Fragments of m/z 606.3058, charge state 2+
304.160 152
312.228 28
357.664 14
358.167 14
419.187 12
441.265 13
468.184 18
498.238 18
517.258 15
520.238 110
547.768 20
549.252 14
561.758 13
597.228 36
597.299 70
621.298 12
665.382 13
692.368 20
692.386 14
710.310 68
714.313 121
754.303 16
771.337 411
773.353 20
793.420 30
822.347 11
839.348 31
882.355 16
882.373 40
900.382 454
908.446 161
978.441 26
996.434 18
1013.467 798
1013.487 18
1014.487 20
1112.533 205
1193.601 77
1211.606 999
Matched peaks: parent at 1211.606, y8 at 1013.467, y7 at 900.382, y6 at 771.337, y9 at 1112.533, b8 at 908.446, y2 at 304.160, y5 at 714.313, y4 at 520.238, parent-18^2 at 597.299, y7-18 at 882.373, b7 at 793.420, b3 at 312.228, b6 at 692.368, y9-18^2 at 547.768, y8-18^2 at 498.238, internal GH(+57.02)TD at 468.184, y8-17 at 996.434, y6-17 at 754.303, y5^2 at 357.664, b4 at 441.265, y3 at 419.187
Plausible peptides:
1) VVLEGH(+57.02)TDER, 0.90
PTMs: carbamidomethylation on H6; Theoretical neutral mass: 1210.5942 Da; Precursor error: +2.3 ppm; Bond coverage: 8 of 9; Measured neutral mass: 1210.597 Da; Residues whose order the peaks leave open: E9-R10

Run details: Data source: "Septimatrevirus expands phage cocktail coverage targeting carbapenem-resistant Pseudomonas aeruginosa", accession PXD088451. Protein cleavage by trypsin. Measurements were performed with timsTOF HT as the instrument.